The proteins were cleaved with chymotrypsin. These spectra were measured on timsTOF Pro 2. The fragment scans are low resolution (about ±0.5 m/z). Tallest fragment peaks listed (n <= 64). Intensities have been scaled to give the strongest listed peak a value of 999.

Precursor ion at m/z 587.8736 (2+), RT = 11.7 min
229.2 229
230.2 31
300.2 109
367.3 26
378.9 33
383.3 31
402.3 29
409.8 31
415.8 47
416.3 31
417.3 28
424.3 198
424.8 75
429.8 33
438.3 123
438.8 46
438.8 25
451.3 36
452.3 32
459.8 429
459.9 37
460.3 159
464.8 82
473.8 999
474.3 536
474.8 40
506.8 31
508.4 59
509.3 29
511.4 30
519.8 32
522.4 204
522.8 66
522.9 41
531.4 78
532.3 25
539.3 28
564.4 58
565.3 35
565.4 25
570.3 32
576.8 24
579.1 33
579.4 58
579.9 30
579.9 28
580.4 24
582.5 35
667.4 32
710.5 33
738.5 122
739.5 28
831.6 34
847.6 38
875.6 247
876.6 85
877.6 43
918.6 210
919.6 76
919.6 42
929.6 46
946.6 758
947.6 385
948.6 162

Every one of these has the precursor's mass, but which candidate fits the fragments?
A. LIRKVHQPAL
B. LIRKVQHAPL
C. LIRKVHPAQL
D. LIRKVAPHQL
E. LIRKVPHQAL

B fits best.

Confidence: confident, 99%
Annotated peaks: y2 (229.2); y3 (300.2); y8 (948.6); y9^2 (531.4); b3 (383.3); b4 (511.4); b6 (738.5); b7 (875.6); b7^2 (438.3); b8 (946.6); b8^2 (473.8); b9^2 (522.4); b8-NH3 (929.6); b8-H2O^2 (464.8); a5 (582.5); a6 (710.5); a7 (847.6); a8 (918.6); b6 13C (739.5); b7 13C (876.6); b8 13C (947.6)